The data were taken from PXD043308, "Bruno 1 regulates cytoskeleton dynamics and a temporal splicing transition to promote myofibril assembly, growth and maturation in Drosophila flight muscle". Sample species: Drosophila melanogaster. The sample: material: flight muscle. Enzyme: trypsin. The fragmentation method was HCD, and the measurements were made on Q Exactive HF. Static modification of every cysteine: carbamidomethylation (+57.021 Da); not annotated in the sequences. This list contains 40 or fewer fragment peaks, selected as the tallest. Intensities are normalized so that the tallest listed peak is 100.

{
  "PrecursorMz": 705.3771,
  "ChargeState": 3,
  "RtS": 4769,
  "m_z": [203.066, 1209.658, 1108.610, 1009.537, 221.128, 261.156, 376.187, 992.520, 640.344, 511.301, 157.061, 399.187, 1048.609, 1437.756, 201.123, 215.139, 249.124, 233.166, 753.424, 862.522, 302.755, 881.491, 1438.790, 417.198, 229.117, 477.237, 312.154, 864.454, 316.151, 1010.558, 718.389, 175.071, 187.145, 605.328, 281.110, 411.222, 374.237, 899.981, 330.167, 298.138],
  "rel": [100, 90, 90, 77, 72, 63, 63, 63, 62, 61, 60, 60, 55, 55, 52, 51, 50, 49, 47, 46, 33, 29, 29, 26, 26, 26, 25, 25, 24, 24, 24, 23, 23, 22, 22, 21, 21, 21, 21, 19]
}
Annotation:
- y2+ +NK, 261.156
- y3+ +L, 374.237
- y4+ +H, 511.301
- y5+ +E, 640.344
- y6+ +I, 753.424
- y7+ +Q, 881.491
- y8+ +Q, 1009.537
- y9+ +V, 1108.610
- y10+ +T, 1209.658
- y10++, 605.328
- y12+ +DL, 1437.756
- y15++ +TFL, 899.981
- b2+ +SD, 203.066
- b3+ +L, 316.151
- b4+ +T, 417.198
- y7-NH3+, 864.454
- y8-NH3+, 992.520
- b3-H2O+, 298.138
- b4-H2O+, 399.187
- a2+, 175.071
- internal LT-CO, 187.145
- internal TV, 201.123
- internal LT, 215.139
- internal TF-CO, 221.128
- internal DL, 229.117
- internal TF, 249.124
- internal DLT-H2O, 312.154
- internal DLT, 330.167
- internal FLD, 376.187
- internal DLTF, 477.237
Best candidate: SDLTFLDLTVQQIEHLNK - 0.99
Modifications: none
Elemental formula: C94H152N24O31
Calculated monoisotopic mass: 2113.1055 Da
Matched intensity: 79%